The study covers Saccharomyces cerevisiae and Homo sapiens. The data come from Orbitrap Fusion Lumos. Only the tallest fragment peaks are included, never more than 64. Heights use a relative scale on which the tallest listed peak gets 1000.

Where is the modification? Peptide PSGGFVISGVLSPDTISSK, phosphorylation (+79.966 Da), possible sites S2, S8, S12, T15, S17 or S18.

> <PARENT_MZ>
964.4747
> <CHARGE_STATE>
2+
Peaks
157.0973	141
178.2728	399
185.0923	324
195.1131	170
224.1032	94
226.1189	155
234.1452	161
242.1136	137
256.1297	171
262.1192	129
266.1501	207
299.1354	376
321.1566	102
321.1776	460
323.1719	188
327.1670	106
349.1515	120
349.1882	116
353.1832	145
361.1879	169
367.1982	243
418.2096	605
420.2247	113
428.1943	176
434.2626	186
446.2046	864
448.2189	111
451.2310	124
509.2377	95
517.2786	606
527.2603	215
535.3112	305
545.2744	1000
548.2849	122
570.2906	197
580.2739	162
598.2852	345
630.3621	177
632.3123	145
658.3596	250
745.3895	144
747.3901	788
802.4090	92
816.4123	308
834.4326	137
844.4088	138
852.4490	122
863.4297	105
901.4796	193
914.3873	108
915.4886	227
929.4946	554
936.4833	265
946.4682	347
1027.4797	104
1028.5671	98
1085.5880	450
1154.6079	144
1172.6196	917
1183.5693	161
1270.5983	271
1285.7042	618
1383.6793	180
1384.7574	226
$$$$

Ion(s) y5 at 535.3112 and y7 at 747.3901: match for S12, no match for T15. The ions b8 at 745.3895, b10 at 901.4796 and y11 at 1183.5693 fit S12 and not S8. The site that agrees with y3 at 321.1776, y5 at 535.3112 and y7 at 747.3901 is S12 and not S17. S12 bears the modification, and the peptide is PSGGFVISGVLS[Phospho]PDTISSK.

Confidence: secure, 99%
Peak annotations: 234.1452 -> y2, 321.1776 -> y3, 434.2626 -> y4, 535.3112 -> y5, 747.3901 -> y7, 914.3873 -> y8, 1027.4797 -> y9, 1183.5693 -> y11, 1270.5983 -> y12, 1383.6793 -> y13, 185.0923 -> b2, 242.1136 -> b3, 299.1354 -> b4, 446.2046 -> b5, 545.2744 -> b6, 658.3596 -> b7, 745.3895 -> b8, 802.4090 -> b9, 901.4796 -> b10, 816.4123 -> y8-H3PO4, 929.4946 -> y9-H3PO4, 1028.5671 -> y10-H3PO4, 1085.5880 -> y11-H3PO4, 1172.6196 -> y12-H3PO4, 1285.7042 -> y13-H3PO4, 1384.7574 -> y14-H3PO4, 863.4297 -> y17-H2O++, 224.1032 -> b3-H2O, 428.1943 -> b5-H2O, 527.2603 -> b6-H2O, 157.0973 -> a2, 418.2096 -> a5, 517.2786 -> a6, 630.3621 -> a7, 915.4886 -> precursor-H3PO4++, 262.1192 -> internal-GGF, 349.1515 -> internal-SGGF, 361.1879 -> internal-GGFV